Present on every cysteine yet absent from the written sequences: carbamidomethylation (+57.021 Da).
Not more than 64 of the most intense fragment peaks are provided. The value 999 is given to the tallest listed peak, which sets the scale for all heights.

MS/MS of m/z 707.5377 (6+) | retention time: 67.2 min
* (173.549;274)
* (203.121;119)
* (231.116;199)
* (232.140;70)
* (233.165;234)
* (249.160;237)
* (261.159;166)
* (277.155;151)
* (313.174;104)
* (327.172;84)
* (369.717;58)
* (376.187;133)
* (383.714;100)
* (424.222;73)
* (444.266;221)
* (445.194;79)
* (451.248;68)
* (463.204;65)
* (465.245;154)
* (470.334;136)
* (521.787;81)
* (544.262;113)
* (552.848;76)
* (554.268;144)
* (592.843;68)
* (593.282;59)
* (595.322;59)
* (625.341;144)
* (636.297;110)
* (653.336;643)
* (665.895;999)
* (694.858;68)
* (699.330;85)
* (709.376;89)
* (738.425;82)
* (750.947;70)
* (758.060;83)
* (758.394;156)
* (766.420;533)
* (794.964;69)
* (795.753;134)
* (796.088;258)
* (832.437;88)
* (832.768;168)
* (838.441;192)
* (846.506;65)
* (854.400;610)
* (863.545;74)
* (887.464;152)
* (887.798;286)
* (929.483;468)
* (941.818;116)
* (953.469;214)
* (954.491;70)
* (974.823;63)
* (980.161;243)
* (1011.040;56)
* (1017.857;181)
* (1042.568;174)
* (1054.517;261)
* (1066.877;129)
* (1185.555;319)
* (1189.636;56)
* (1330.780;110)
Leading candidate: ARDGPGVLYIFLDYFQINHLCCSGLPELQHQKPLLK (99%)
Elemental formula: C194H299N51O52S2 | Monoisotopic mass: 4239.1762 Da | Error: +1.5 ppm | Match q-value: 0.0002 | Neutral mass: 4239.183 Da | Residues the ladder does not order: A1-G6, N18-H19, C21-S23, G24-L25, P26-E27, L28-Q29, H30-K32, P33-K36
Peak identities:
* (173.549;274) (?)
* (203.121;119) (?)
* (231.116;199) (?)
* (232.140;70) (?)
* (233.165;234) (internal-IF-CO)
* (249.160;237) (internal-LY-CO)
* (261.159;166) (internal-IF)
* (277.155;151) (internal-LY)
* (313.174;104) (?)
* (327.172;84) (b7^2)
* (369.717;58) (?)
* (376.187;133) (internal-FLD)
* (383.714;100) (b8^2)
* (424.222;73) (internal-YIF)
* (444.266;221) (y11^3)
* (445.194;79) (?)
* (451.248;68) (?)
* (463.204;65) (?)
* (465.245;154) (b9^2)
* (470.334;136) (y4)
* (521.787;81) (b10^2)
* (544.262;113) (?)
* (552.848;76) (y9^2)
* (554.268;144) (b6)
* (592.843;68) (?)
* (593.282;59) (?)
* (595.322;59) (b11^2)
* (625.341;144) (a7)
* (636.297;110) (?)
* (653.336;643) (b7)
* (665.895;999) (y11^2)
* (694.858;68) (?)
* (699.330;85) (?)
* (709.376;89) (b13^2)
* (738.425;82) (a8)
* (750.947;70) (y13^2)
* (758.060;83) (y19^3)
* (758.394;156) (y19^3 M+1)
* (766.420;533) (b8)
* (794.964;69) (?)
* (795.753;134) (y20^3)
* (796.088;258) (y20^3 M+1)
* (832.437;88) (?)
* (832.768;168) (?)
* (838.441;192) (y21^3)
* (846.506;65) (?)
* (854.400;610) (?)
* (863.545;74) (y7)
* (887.464;152) (y22^3)
* (887.798;286) (y22^3 M+1)
* (929.483;468) (b9)
* (941.818;116) (y23^3)
* (953.469;214) (?)
* (954.491;70) (y16^2)
* (974.823;63) (?)
* (980.161;243) (y24^3)
* (1011.040;56) (y17^2)
* (1017.857;181) (y25^3)
* (1042.568;174) (b10)
* (1054.517;261) (?)
* (1066.877;129) (y26^3)
* (1185.555;319) (?)
* (1189.636;56) (b11)
* (1330.780;110) (y11)

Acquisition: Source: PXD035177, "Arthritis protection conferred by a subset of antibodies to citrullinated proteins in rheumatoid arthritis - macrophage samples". Species of origin: Mus musculus. Recorded for this sample: material: macrophage protein extract; treatment: LPS stimulation overnight; dose: 500 ng/ml LPS; extract: immunoprecipitation with biotinylated monoclonal antibody. Protease for the digest: trypsin. Instrument and fragmentation method: Orbitrap Fusion Lumos, HCD.